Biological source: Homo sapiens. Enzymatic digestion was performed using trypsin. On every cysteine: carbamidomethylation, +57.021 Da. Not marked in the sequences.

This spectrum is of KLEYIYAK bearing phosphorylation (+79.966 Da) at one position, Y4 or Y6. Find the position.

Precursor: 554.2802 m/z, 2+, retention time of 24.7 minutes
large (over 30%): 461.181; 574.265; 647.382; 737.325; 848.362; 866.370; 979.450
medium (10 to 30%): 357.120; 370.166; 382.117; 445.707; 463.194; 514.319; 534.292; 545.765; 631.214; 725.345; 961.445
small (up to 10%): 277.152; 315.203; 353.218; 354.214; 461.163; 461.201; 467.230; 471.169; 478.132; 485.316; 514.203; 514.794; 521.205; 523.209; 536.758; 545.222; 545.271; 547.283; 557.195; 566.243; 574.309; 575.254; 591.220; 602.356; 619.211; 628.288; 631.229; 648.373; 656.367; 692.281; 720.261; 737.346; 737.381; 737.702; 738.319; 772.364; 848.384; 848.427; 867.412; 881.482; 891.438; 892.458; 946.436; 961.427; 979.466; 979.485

The ion evidence from y3 at 461.181, y4 at 574.265 and b5 at 647.382 matches a modified Y6 and not a modification on Y4. Assigned site Y6: KLEYIY(+79.97)AK.

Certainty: confident, 99%
Explained peaks:
- 866.370: y6
- 461.181: y3
- 737.325: y5
- 979.450: y7
- 848.362: y6-H2O
- 647.382: b5
- 574.265: y4
- 545.765: p-NH3^2
- 357.120: internal IY(+79.97)
- 534.292: b4
- 961.445: b7
- 445.707: b6^2
- 591.220: internal YIY(+79.97)A
- 545.271: p-H2O^2
- 353.218: b3-H2O